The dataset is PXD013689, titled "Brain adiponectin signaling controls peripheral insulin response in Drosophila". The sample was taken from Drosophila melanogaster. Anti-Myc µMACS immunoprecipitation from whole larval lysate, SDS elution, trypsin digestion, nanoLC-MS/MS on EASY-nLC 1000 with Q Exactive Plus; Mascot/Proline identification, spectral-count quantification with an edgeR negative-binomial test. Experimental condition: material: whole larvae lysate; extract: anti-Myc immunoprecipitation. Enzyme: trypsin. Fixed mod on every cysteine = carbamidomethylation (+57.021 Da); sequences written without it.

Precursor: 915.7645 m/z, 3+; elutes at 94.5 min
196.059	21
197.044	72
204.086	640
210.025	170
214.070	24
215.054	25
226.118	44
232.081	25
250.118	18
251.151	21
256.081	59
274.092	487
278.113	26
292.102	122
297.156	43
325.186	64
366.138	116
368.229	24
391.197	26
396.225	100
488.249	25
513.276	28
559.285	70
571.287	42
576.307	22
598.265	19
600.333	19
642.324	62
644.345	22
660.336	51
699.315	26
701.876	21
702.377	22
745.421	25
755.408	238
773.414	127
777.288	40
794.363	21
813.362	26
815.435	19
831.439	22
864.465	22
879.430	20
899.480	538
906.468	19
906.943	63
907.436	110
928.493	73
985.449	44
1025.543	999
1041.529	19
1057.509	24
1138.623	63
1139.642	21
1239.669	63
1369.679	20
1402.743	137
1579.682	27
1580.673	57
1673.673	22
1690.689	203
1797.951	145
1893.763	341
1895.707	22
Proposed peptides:
#1 APQVYT[Glycan:O-HexNAc1Hex1NeuAc2]IPPPKEQMAK (0.90)
Chemical formula: C118H189N23O49S; Calculated mass: 2744.2725 Da; Precursor mass error: -0.3 ppm; Intensity explained: 72%; Cleavages seen: 9 of 15; Residues the ladder does not order: P10-K16
Fragment matches: 831.439: y7, 928.493: y8, 1025.543: y9, 513.276: y9 2+, 1138.623: y10, 1239.669: y11, 1402.743: y12, 701.876: y12 2+, 815.435: y14 2+, 576.307: y15 3+, 297.156: b3, 396.225: b4, 559.285: b5, 660.336: b6, 773.414: b7, 642.324: b6-H2O, 755.408: b7-H2O, 368.229: a4, 745.421: a7, 204.086: oxonium HexNAc, 274.092: oxonium NeuAc-H2O, 292.102: oxonium NeuAc, 366.138: oxonium HexHexNAc, 899.480: Y0 2+, 1797.951: Y0, 226.118: PQ internal, 325.186: PQV internal, 391.197: QVY internal, 488.249: PQVY internal, 702.377: PQVYTI internal